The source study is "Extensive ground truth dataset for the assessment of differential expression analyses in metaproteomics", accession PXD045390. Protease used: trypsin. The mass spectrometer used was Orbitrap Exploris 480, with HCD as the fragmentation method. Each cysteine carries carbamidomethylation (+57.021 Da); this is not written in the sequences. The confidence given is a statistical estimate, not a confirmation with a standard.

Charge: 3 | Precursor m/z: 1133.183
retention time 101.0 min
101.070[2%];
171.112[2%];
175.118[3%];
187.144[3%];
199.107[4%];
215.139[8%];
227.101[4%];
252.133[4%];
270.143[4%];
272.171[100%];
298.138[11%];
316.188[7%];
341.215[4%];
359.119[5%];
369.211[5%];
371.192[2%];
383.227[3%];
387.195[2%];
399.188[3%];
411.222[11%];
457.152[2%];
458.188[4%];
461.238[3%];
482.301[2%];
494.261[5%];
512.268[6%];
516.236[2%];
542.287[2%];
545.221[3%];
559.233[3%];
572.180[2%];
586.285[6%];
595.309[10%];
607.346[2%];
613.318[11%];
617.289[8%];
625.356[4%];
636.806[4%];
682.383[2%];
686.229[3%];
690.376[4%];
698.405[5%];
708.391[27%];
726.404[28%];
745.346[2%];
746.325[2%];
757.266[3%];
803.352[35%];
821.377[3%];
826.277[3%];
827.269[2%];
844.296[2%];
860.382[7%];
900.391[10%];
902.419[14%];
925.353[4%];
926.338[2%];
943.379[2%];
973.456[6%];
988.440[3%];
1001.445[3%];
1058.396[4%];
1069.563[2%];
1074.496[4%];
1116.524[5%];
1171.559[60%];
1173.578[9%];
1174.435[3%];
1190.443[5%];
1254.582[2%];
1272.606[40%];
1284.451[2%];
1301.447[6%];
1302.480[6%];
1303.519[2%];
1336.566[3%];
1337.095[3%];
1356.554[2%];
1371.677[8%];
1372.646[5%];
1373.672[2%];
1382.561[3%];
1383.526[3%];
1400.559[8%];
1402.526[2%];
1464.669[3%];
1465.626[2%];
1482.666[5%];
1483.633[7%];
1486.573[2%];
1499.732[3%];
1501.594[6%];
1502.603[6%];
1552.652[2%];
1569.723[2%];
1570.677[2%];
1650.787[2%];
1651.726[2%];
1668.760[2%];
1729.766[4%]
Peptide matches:
1) TLTPEALPEDDDNASVDDQVTPTAVGETEDPR (99%)
Mods: none
Elemental formula: C140H221N37O61
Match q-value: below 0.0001
Residues whose order the peaks leave open: T1-L2, P4-E5, P8-A14, S15-V16
Interpreted peaks: 175.118 y1 | 272.171 y2 | 387.195 y3 | 516.236 y4 | 617.289 y5 | 746.325 y6 | 803.352 y7 | 902.419 y8 | 973.456 y9 | 1074.496 y10 | 1171.559 y11 | 586.285 y11²⁺ | 1272.606 y12 | 636.806 y12²⁺ | 1371.677 y13 | 1499.732 y14 | 1729.766 y16 | 1336.566 y25²⁺ | 215.139 b2 | 316.188 b3 | 542.287 b5 | 613.318 b6 | 726.404 b7 | 1482.666 b14 | 1668.760 b16 | 1254.582 y12-H2O | 595.309 b6-H2O | 708.391 b7-H2O | 1465.626 b14-NH3 | 1552.652 b15-NH3 | 1651.726 b16-NH3 | 187.144 a2 | 698.405 a7 | 171.112 AV internal | 199.107 TP internal | 227.101 PE internal | 252.133 PTA-H2O internal | 270.143 PTA internal | 298.138 PEA internal | 359.119 DDQ internal | 369.211 PTAV internal | 371.192 TPTA internal | 399.188 TPEA internal | 411.222 PEAL internal | 458.188 VDDQ internal | 572.180 PEDDD internal | 686.229 PEDDDN internal | 101.070 Imm-Q